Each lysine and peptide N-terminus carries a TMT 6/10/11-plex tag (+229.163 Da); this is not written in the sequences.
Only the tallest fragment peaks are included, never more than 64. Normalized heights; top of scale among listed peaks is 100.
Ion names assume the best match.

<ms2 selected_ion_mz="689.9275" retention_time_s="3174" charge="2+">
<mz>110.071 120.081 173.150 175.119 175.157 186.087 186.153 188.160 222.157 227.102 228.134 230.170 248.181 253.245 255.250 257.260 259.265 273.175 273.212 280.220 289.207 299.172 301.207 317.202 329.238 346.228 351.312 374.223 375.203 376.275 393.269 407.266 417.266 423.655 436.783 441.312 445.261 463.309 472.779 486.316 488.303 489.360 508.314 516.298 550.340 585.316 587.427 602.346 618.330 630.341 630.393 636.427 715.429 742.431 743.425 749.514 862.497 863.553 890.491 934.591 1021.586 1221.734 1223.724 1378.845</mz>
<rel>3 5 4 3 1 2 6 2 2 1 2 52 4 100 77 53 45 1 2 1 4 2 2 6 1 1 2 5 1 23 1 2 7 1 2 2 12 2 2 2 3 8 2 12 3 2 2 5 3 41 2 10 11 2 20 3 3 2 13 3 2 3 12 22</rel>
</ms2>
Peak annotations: 376.28 [y1], 489.36 [y2], 636.43 [y3], 749.51 [y4], 863.55 [y5], 934.59 [y6], 317.20 [b1], 374.22 [b2], 445.26 [b3], 516.30 [b4], 630.34 [b5], 743.43 [b6], 890.49 [b7], 289.21 [a1], 346.23 [a2], 417.27 [a3], 488.30 [a4], 602.35 [a5], 715.43 [a6], 862.50 [a7], 1378.85 [precursor], 299.17 [int ANI], 375.20 [int NIF], 120.08 [imm F], 230.17 [intact tag]
Candidates:
  SGAANIFIK: 0.99
Chemical formula: C58[13C]8H109N13[15N]2O16
Calculated monoisotopic mass: 1377.8386 Da
Matched intensity: 44%
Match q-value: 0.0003
Protein: Polyadenylate-binding protein (KIW84_051447, A0A9D4WMI5)
Species: Pisum sativum
Precursor neutral mass: 1377.840 Da
Order not fixed by the main ion series: none

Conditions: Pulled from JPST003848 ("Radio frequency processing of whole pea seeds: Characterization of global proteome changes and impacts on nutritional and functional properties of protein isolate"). The sample was obtained from Lathyrus oleraceus subsp. oleraceus. Sample details: material: seed protein isolate. Peptides were produced with trypsin as the protease. The mass spectrometer used for acquisition was Q Exactive.